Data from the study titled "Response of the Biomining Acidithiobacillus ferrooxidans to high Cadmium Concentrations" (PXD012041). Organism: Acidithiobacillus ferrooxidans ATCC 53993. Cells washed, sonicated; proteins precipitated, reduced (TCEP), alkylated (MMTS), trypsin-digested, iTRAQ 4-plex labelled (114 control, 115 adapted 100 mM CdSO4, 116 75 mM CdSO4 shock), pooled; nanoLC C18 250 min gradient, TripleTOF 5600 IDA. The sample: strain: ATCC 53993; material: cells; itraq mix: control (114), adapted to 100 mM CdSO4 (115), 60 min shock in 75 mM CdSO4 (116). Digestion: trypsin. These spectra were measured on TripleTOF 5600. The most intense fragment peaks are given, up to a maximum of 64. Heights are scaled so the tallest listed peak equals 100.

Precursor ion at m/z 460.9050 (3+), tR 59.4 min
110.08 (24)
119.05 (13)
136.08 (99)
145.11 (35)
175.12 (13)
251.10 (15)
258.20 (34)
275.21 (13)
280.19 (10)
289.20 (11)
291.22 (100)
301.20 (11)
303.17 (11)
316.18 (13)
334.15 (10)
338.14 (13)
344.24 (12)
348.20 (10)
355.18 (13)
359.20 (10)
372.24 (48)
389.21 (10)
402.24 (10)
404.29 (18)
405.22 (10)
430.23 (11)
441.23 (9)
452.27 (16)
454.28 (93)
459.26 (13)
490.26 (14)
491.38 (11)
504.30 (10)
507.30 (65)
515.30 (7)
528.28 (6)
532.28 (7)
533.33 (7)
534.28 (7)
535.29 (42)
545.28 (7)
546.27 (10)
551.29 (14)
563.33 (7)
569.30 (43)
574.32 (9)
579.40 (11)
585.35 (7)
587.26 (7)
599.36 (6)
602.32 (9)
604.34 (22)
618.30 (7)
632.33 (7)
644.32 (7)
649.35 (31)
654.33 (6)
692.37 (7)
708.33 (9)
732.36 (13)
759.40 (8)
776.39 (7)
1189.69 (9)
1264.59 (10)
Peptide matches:
- (itraq4)-LNYNYDYK(itraq4) - 0.99
Calculated monoisotopic mass: 1379.6965 Da; Mass error: -2.4 ppm; Explained intensity: 51%; Backbone bonds with an ion: 7 of 7; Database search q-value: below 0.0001; Stretches of unproven order: none
Matched peaks:
- Y immonium, 136.08
- b1, 258.20
- y1, 291.22
- a2, 344.24
- b2, 372.24
- y2, 454.28
- a3, 507.30
- b3, 535.29
- y3-18, 551.29
- y3, 569.30
- b4, 649.35
- y4, 732.36